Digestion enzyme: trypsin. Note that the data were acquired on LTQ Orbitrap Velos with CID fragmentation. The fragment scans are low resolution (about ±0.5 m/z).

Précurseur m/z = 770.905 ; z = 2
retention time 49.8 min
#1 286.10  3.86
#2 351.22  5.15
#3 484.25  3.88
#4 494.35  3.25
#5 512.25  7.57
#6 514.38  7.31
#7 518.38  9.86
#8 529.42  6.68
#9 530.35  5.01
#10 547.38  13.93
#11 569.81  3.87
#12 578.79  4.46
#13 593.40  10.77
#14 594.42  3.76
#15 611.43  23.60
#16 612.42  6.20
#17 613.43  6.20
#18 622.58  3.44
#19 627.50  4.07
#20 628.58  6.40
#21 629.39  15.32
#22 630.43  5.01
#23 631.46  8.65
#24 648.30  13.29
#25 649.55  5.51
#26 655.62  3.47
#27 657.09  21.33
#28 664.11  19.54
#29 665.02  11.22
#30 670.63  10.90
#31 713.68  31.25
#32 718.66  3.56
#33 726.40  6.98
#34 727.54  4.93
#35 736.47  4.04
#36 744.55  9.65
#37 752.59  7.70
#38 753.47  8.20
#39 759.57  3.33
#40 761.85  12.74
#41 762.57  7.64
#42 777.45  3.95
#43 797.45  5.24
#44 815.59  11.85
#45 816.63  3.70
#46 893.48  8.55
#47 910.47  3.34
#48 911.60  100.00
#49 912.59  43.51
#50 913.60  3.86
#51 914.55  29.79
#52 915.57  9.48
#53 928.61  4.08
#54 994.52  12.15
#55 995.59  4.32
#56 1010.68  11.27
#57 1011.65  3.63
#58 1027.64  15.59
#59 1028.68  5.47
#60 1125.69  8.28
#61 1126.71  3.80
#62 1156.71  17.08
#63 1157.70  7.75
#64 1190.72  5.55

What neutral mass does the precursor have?
The neutral mass is 1539.795 Da, from (m/z − 1.00728) × 2.

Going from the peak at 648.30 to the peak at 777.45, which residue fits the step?
That is a gap of 129.15, so it matches glutamate (E) (residue mass 129.04).

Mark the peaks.
713.68 y13^2, 914.55 y8, 657.09 y12^2, 1156.71 y10, 1027.64 y9, 547.38 y5, 648.30 y6, 761.85 p-H2O^2, 994.52 b9, 915.57 y8 13C, 631.46 y6-NH3, 893.48 b8, 1157.70 y10 13C, 529.42 y5-H2O, 628.58 y11^2, 1190.72 b11, 1028.68 y9 13C, 351.22 y3, 995.59 b9 13C, 627.50 b6, 736.47 a7, 777.45 y7, 286.10 b3

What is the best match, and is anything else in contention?
DLGVELHETPVGFK [99%]

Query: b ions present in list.
b3, b6, b8, b9 and b11.

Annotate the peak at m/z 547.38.
For m/z 547.38, the assignment is y5: the last 5 residues (PVGFK), charge 1+.

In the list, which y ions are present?
y3, y5, y6, y7, y8, y9, y10, y11, y12 and y13.